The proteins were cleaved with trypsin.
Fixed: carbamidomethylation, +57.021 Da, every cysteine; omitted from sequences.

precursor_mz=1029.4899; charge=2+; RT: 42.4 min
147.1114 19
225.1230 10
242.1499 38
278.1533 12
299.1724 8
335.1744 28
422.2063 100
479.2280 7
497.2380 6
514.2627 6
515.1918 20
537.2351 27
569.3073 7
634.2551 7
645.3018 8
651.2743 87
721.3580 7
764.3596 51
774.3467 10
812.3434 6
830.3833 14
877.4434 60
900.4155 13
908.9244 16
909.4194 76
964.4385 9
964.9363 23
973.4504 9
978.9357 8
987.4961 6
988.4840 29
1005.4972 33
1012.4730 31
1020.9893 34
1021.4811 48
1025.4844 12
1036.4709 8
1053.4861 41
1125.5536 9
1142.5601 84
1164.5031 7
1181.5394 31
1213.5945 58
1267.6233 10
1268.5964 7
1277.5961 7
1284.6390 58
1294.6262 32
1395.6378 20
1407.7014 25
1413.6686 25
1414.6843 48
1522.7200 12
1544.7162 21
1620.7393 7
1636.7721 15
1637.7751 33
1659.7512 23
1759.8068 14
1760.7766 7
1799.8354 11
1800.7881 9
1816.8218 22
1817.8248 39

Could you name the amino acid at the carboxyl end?
Lysine, written K.

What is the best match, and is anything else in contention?
LQGTNMEAAHQLINDSGMK
Chance of being right: 99%

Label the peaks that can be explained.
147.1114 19 y1
225.1230 10 b2-NH3
242.1499 38 b2
278.1533 12 y2
299.1724 8 b3
335.1744 28 y3
422.2063 100 y4
479.2280 7 none
497.2380 6 b5-NH3
514.2627 6 b5
515.1918 20 none
537.2351 27 y5
569.3073 7 none
634.2551 7 y6-NH3
645.3018 8 b6
651.2743 87 y6
721.3580 7 none
764.3596 51 y7
774.3467 10 b7
812.3434 6 none
830.3833 14 none
877.4434 60 y8
900.4155 13 y17-NH3²⁺
908.9244 16 y17²⁺
909.4194 76 none
964.4385 9 y18-NH3²⁺
964.9363 23 none
973.4504 9 none
978.9357 8 none
987.4961 6 y9-H2O
988.4840 29 y9-NH3
1005.4972 33 y9
1012.4730 31 none
1020.9893 34 precursor-NH3²⁺
1021.4811 48 none
1025.4844 12 a10
1036.4709 8 none
1053.4861 41 b10
1125.5536 9 none
1142.5601 84 y10
1164.5031 7 b11-NH3
1181.5394 31 b11
1213.5945 58 y11
1267.6233 10 y12-NH3
1268.5964 7 none
1277.5961 7 b12-NH3
1284.6390 58 y12
1294.6262 32 b12
1395.6378 20 none
1407.7014 25 b13
1413.6686 25 y13
1414.6843 48 none
1522.7200 12 none
1544.7162 21 y14
1620.7393 7 none
1636.7721 15 b15
1637.7751 33 none
1659.7512 23 none
1759.8068 14 y16
1760.7766 7 none
1799.8354 11 none
1800.7881 9 none
1816.8218 22 y17
1817.8248 39 y17 13C

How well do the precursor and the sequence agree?
m/z (calc) = 1029.4908; error = -0.9 ppm.

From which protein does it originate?
Succinate--CoA ligase [ADP-forming] subunit beta, mitochondrial (SMACR_00014, A0A8S8ZFW9), residues 392 to 410.